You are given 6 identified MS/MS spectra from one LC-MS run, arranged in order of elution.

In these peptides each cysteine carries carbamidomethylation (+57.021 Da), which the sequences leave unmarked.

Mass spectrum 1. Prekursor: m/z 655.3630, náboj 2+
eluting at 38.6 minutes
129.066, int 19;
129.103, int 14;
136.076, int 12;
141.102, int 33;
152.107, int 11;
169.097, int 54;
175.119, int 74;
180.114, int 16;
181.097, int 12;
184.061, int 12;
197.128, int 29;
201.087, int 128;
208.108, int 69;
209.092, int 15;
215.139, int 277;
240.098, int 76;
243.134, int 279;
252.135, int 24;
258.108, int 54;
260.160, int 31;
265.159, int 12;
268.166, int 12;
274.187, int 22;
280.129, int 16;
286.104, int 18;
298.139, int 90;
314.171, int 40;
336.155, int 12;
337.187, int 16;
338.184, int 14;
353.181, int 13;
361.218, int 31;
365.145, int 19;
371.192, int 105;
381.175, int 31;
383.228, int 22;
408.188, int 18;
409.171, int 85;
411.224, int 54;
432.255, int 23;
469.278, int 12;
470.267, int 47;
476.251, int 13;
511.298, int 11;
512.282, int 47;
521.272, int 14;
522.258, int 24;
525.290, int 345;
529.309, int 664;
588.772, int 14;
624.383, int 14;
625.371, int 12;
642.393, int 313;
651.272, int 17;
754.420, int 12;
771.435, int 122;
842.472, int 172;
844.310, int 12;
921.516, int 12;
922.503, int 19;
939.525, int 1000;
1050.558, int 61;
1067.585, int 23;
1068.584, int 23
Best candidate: LEQPAELPASVR
Probability correct: 90%
Fragment matches:
129.066, int 19 = ?;
129.103, int 14 = ?;
136.076, int 12 = ?;
141.102, int 33 = int(PA-CO);
152.107, int 11 = ?;
169.097, int 54 = int(PA);
175.119, int 74 = y1;
180.114, int 16 = ?;
181.097, int 12 = ?;
184.061, int 12 = ?;
197.128, int 29 = ?;
201.087, int 128 = int(AE);
208.108, int 69 = ?;
209.092, int 15 = ?;
215.139, int 277 = a2;
240.098, int 76 = int(EQ-H2O);
243.134, int 279 = b2;
252.135, int 24 = ?;
258.108, int 54 = int(EQ);
260.160, int 31 = ?;
265.159, int 12 = ?;
268.166, int 12 = ?;
274.187, int 22 = y2;
280.129, int 16 = int(PAE-H2O);
286.104, int 18 = ?;
298.139, int 90 = int(PAE);
314.171, int 40 = int(AEL);
336.155, int 12 = ?;
337.187, int 16 = ?;
338.184, int 14 = ?;
353.181, int 13 = b3-H2O;
361.218, int 31 = y3;
365.145, int 19 = ?;
371.192, int 105 = b3;
381.175, int 31 = ?;
383.228, int 22 = ?;
408.188, int 18 = ?;
409.171, int 85 = ?;
411.224, int 54 = int(PAEL);
432.255, int 23 = y4;
469.278, int 12 = ?;
470.267, int 47 = y9^2;
476.251, int 13 = ?;
511.298, int 11 = y5-H2O;
512.282, int 47 = y5-NH3;
521.272, int 14 = b5-H2O;
522.258, int 24 = b5-NH3;
525.290, int 345 = y10-H2O^2;
529.309, int 664 = y5;
588.772, int 14 = ?;
624.383, int 14 = y6-H2O;
625.371, int 12 = y6-NH3;
642.393, int 313 = y6;
651.272, int 17 = ?;
754.420, int 12 = ?;
771.435, int 122 = y7;
842.472, int 172 = y8;
844.310, int 12 = ?;
921.516, int 12 = y9-H2O;
922.503, int 19 = y9-NH3;
939.525, int 1000 = y9;
1050.558, int 61 = y10-NH3;
1067.585, int 23 = y10;
1068.584, int 23 = y10 isotope

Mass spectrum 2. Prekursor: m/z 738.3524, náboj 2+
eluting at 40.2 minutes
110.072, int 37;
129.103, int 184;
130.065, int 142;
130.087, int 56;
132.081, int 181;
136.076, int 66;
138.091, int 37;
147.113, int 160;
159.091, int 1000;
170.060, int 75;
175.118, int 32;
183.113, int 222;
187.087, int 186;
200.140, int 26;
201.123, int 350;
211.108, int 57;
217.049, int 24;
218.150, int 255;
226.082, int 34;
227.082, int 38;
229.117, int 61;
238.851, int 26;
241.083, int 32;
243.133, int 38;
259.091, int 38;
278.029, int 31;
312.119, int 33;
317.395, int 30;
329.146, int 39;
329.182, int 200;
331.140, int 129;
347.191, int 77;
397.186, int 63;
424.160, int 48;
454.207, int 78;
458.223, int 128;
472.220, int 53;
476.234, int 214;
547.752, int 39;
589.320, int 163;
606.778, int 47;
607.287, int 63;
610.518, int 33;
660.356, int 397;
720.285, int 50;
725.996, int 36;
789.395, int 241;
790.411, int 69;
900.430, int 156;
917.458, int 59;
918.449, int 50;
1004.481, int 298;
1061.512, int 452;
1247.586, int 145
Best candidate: EVWGSQEALEEAK
Probability correct: 99%
Fragment matches:
110.072, int 37 = ?;
129.103, int 184 = y1-H2O;
130.065, int 142 = ?;
130.087, int 56 = y1-NH3;
132.081, int 181 = ?;
136.076, int 66 = ?;
138.091, int 37 = ?;
147.113, int 160 = y1;
159.091, int 1000 = immonium W;
170.060, int 75 = ?;
175.118, int 32 = ?;
183.113, int 222 = ?;
187.087, int 186 = ?;
200.140, int 26 = y2-H2O;
201.123, int 350 = a2;
211.108, int 57 = b2-H2O;
217.049, int 24 = ?;
218.150, int 255 = y2;
226.082, int 34 = ?;
227.082, int 38 = ?;
229.117, int 61 = b2;
238.851, int 26 = ?;
241.083, int 32 = int(EE-H2O);
243.133, int 38 = int(LE);
259.091, int 38 = int(EE);
278.029, int 31 = ?;
312.119, int 33 = ?;
317.395, int 30 = ?;
329.146, int 39 = int(QEA);
329.182, int 200 = y3-H2O;
331.140, int 129 = int(WGS);
347.191, int 77 = y3;
397.186, int 63 = b3-H2O;
424.160, int 48 = ?;
454.207, int 78 = b4-H2O;
458.223, int 128 = y4-H2O;
472.220, int 53 = b4;
476.234, int 214 = y4;
547.752, int 39 = ?;
589.320, int 163 = y5;
606.778, int 47 = ?;
607.287, int 63 = ?;
610.518, int 33 = ?;
660.356, int 397 = y6;
720.285, int 50 = ?;
725.996, int 36 = ?;
789.395, int 241 = y7;
790.411, int 69 = ?;
900.430, int 156 = y8-NH3;
917.458, int 59 = y8;
918.449, int 50 = ?;
1004.481, int 298 = y9;
1061.512, int 452 = y10;
1247.586, int 145 = y11

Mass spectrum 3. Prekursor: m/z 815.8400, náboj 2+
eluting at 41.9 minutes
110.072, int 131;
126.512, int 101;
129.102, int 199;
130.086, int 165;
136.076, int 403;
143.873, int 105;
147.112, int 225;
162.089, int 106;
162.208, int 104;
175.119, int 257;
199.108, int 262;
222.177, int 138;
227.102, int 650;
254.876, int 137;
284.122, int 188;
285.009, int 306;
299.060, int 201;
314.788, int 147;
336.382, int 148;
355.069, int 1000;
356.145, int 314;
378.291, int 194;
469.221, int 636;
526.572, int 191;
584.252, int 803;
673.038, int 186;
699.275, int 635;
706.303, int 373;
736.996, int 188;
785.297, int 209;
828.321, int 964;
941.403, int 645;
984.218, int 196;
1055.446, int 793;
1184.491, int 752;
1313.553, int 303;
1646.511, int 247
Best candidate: YGPEENLEDDMYR
Probability correct: 99%
Fragment matches:
110.072, int 131 = ?;
126.512, int 101 = ?;
129.102, int 199 = ?;
130.086, int 165 = ?;
136.076, int 403 = immonium Y;
143.873, int 105 = ?;
147.112, int 225 = ?;
162.089, int 106 = ?;
162.208, int 104 = ?;
175.119, int 257 = y1;
199.108, int 262 = int(PE-CO);
222.177, int 138 = ?;
227.102, int 650 = int(PE);
254.876, int 137 = ?;
284.122, int 188 = int(GPE);
285.009, int 306 = ?;
299.060, int 201 = ?;
314.788, int 147 = ?;
336.382, int 148 = ?;
355.069, int 1000 = ?;
356.145, int 314 = int(PEE);
378.291, int 194 = ?;
469.221, int 636 = y3;
526.572, int 191 = ?;
584.252, int 803 = y4;
673.038, int 186 = ?;
699.275, int 635 = y5;
706.303, int 373 = ?;
736.996, int 188 = ?;
785.297, int 209 = ?;
828.321, int 964 = y6;
941.403, int 645 = y7;
984.218, int 196 = ?;
1055.446, int 793 = y8;
1184.491, int 752 = y9;
1313.553, int 303 = ?;
1646.511, int 247 = ?

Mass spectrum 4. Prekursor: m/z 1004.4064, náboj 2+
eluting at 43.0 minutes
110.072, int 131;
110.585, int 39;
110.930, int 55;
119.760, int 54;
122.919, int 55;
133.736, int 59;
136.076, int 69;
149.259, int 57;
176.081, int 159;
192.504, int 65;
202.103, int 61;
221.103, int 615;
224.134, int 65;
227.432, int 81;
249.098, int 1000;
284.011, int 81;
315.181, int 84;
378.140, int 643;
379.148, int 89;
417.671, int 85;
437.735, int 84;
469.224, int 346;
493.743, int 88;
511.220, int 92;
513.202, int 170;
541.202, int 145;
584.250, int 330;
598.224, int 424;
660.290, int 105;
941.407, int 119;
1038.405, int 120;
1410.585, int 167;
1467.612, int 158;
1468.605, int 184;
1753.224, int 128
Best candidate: (pyro)-QHEYGPEENLEDDMYR
Probability correct: 90%
Fragment matches:
110.072, int 131 = immonium H;
110.585, int 39 = ?;
110.930, int 55 = ?;
119.760, int 54 = ?;
122.919, int 55 = ?;
133.736, int 59 = ?;
136.076, int 69 = immonium Y;
149.259, int 57 = ?;
176.081, int 159 = ?;
192.504, int 65 = ?;
202.103, int 61 = ?;
221.103, int 615 = a2;
224.134, int 65 = ?;
227.432, int 81 = ?;
249.098, int 1000 = b2;
284.011, int 81 = ?;
315.181, int 84 = ?;
378.140, int 643 = b3;
379.148, int 89 = ?;
417.671, int 85 = ?;
437.735, int 84 = ?;
469.224, int 346 = y3;
493.743, int 88 = ?;
511.220, int 92 = ?;
513.202, int 170 = ?;
541.202, int 145 = b4;
584.250, int 330 = y4;
598.224, int 424 = b5;
660.290, int 105 = ?;
941.407, int 119 = y7;
1038.405, int 120 = y8-NH3;
1410.585, int 167 = y11;
1467.612, int 158 = y12;
1468.605, int 184 = y12 isotope;
1753.224, int 128 = ?

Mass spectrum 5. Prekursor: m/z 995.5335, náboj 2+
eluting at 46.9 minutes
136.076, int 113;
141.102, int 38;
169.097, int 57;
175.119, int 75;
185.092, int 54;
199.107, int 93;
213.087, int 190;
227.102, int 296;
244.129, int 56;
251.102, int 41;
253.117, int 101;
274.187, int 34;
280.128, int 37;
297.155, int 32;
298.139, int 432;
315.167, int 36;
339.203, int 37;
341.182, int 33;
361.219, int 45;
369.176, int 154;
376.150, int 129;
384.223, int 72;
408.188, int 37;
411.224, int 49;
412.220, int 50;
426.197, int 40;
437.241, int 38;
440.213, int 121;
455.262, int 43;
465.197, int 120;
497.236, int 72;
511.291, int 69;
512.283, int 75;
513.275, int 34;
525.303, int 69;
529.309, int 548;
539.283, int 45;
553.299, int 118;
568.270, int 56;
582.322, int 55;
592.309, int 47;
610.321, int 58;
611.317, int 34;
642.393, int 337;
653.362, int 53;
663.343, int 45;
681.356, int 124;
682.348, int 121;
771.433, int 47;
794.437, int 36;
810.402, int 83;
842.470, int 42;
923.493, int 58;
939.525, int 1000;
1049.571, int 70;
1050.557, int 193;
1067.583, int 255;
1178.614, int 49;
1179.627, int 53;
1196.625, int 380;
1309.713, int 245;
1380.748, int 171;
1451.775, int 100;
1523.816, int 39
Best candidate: GALPEAAALEQPAELPASVR
Probability correct: 99%
Fragment matches:
136.076, int 113 = ?;
141.102, int 38 = int(PA-CO);
169.097, int 57 = int(PA);
175.119, int 75 = y1;
185.092, int 54 = ?;
199.107, int 93 = int(PE-CO);
213.087, int 190 = ?;
227.102, int 296 = int(PE);
244.129, int 56 = ?;
251.102, int 41 = ?;
253.117, int 101 = ?;
274.187, int 34 = y2;
280.128, int 37 = int(PEA-H2O);
297.155, int 32 = int(QPA);
298.139, int 432 = int(PEA);
315.167, int 36 = ?;
339.203, int 37 = b4;
341.182, int 33 = ?;
361.219, int 45 = y3;
369.176, int 154 = int(PEAA);
376.150, int 129 = ?;
384.223, int 72 = ?;
408.188, int 37 = ?;
411.224, int 49 = int(ALPE);
412.220, int 50 = ?;
426.197, int 40 = int(EQPA);
437.241, int 38 = ?;
440.213, int 121 = int(PEAAA);
455.262, int 43 = ?;
465.197, int 120 = ?;
497.236, int 72 = ?;
511.291, int 69 = ?;
512.283, int 75 = y5-NH3;
513.275, int 34 = ?;
525.303, int 69 = ?;
529.309, int 548 = y5;
539.283, int 45 = b6;
553.299, int 118 = int(PEAAAL);
568.270, int 56 = ?;
582.322, int 55 = a7;
592.309, int 47 = b7-H2O;
610.321, int 58 = b7;
611.317, int 34 = ?;
642.393, int 337 = y6;
653.362, int 53 = a8;
663.343, int 45 = b8-H2O;
681.356, int 124 = b8;
682.348, int 121 = ?;
771.433, int 47 = y7;
794.437, int 36 = b9;
810.402, int 83 = ?;
842.470, int 42 = y8;
923.493, int 58 = ?;
939.525, int 1000 = y9;
1049.571, int 70 = y10-H2O;
1050.557, int 193 = y10-NH3;
1067.583, int 255 = y10;
1178.614, int 49 = y11-H2O;
1179.627, int 53 = y11-H2O isotope;
1196.625, int 380 = y11;
1309.713, int 245 = y12;
1380.748, int 171 = y13;
1451.775, int 100 = y14;
1523.816, int 39 = ?

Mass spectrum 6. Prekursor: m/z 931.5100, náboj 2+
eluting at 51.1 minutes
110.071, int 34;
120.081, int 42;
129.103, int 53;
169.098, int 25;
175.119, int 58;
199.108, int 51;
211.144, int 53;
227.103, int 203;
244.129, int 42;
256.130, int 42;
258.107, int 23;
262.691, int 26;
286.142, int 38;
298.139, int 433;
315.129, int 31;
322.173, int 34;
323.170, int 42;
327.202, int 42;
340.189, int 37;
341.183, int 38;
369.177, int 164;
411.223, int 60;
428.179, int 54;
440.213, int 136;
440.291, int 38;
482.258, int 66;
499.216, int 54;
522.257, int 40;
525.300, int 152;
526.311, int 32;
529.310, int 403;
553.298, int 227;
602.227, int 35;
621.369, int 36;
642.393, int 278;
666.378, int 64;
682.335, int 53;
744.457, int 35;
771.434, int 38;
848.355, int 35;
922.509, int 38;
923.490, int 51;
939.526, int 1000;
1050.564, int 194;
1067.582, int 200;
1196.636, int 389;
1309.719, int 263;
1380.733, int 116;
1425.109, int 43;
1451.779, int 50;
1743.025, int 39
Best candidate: LPEAAALEQPAELPASVR
Probability correct: 90%
Fragment matches:
110.071, int 34 = ?;
120.081, int 42 = ?;
129.103, int 53 = ?;
169.098, int 25 = int(PA);
175.119, int 58 = y1;
199.108, int 51 = int(PE-CO);
211.144, int 53 = b2;
227.103, int 203 = int(PE);
244.129, int 42 = ?;
256.130, int 42 = int(PAS);
258.107, int 23 = int(EQ);
262.691, int 26 = ?;
286.142, int 38 = ?;
298.139, int 433 = int(PEA);
315.129, int 31 = ?;
322.173, int 34 = b3-H2O;
323.170, int 42 = ?;
327.202, int 42 = int(AAAL);
340.189, int 37 = b3;
341.183, int 38 = ?;
369.177, int 164 = int(PEAA);
411.223, int 60 = b4;
428.179, int 54 = ?;
440.213, int 136 = int(PEAAA);
440.291, int 38 = ?;
482.258, int 66 = b5;
499.216, int 54 = ?;
522.257, int 40 = ?;
525.300, int 152 = a6;
526.311, int 32 = ?;
529.310, int 403 = y5;
553.298, int 227 = b6;
602.227, int 35 = ?;
621.369, int 36 = ?;
642.393, int 278 = y6;
666.378, int 64 = b7;
682.335, int 53 = ?;
744.457, int 35 = ?;
771.434, int 38 = y7;
848.355, int 35 = ?;
922.509, int 38 = precursor-H2O^2;
923.490, int 51 = b9;
939.526, int 1000 = y9;
1050.564, int 194 = y10-NH3;
1067.582, int 200 = y10;
1196.636, int 389 = y11;
1309.719, int 263 = y12;
1380.733, int 116 = y13;
1425.109, int 43 = ?;
1451.779, int 50 = y14;
1743.025, int 39 = ?

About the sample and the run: The sample is from Homo sapiens. Fragmentation technique: HCD.